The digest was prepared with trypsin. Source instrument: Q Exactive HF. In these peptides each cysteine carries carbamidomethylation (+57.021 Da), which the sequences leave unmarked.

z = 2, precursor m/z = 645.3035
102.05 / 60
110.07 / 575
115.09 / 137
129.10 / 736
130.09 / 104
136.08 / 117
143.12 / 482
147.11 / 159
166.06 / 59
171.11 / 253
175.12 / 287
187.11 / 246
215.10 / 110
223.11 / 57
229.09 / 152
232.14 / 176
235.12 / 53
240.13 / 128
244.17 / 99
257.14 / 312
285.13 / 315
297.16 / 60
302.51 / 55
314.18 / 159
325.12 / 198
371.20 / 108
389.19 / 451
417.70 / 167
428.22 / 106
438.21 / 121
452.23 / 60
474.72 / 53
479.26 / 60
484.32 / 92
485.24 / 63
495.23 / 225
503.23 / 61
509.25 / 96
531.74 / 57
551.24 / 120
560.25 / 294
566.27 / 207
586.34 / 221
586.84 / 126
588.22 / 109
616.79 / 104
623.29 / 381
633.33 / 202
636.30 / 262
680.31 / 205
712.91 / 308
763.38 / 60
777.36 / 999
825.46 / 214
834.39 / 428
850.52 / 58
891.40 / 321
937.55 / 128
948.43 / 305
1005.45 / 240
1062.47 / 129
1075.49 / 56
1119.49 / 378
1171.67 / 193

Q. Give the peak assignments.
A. y1 +R = 175.12, y2 +G = 232.14, y4 +GY = 452.23, y5 +G = 509.25, y6 +G = 566.27, y7 +G = 623.29, y8 +G = 680.31, y9 +P = 777.36, y9^2 = 389.19, y10 +G = 834.39, y10^2 = 417.70, y11 +G = 891.40, y12 +G = 948.43, y12^2 = 474.72, y13 +G = 1005.45, y13^2 = 503.23, y14 +G = 1062.47, y14^2 = 531.74, y15 +G = 1119.49, y15^2 = 560.25, y16^2 +L = 616.79, b2 +GL = 171.11, b7-H2O = 438.21, b8-H2O = 495.23, a2 = 143.12, p-H2O^2 = 636.30, internal-GGGG = 229.09, imm(Y) = 136.08

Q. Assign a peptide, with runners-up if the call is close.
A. GLGGGGGGPGGGGGYGR - 99%

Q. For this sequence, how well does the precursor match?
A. That is an error of +1.2 ppm, since the calculated m/z is 645.3027.

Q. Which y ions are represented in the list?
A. y1, y2, y4, y5, y6, y7, y8, y9, y10, y11, y12, y13, y14, y15 and y16.

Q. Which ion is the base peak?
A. That peak, m/z 777.36, is y9: the last 9 residues (PGGGGGYGR), charge 1+.

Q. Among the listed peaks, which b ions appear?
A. b2.